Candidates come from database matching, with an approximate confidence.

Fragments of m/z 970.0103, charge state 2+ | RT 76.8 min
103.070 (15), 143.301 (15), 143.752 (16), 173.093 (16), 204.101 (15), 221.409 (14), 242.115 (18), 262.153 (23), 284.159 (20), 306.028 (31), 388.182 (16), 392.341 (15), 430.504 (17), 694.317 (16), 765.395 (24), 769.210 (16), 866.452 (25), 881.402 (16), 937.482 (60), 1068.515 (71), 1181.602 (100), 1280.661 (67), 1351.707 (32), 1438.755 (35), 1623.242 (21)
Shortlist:
#1 LSTAQSAVLMATGFIWSR (almost certain)
Calculated monoisotopic mass: 1938.0033 Da
Precursor mass error: +1.4 ppm
Matched intensity: 66%
Species: Homo sapiens
Observed mass: 1938.006 Da
Annotated peaks:
* 262.15 = y2
* 284.16 = b3-H2O
* 388.18 = int STAQ
* 765.40 = y6
* 866.45 = y7
* 937.48 = y8
* 1068.52 = y9
* 1181.60 = y10
* 1280.66 = y11
* 1351.71 = y12
* 1438.76 = y13

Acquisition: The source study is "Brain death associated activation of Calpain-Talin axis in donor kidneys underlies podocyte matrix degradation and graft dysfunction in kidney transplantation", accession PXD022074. Sample from Homo sapiens. The sample: run type: fraction series; material: kidney cortex biopsy, pooled; fraction: gel slice 23. The proteins underwent trypsin digestion. Measurements were performed with Q Exactive HF as the instrument.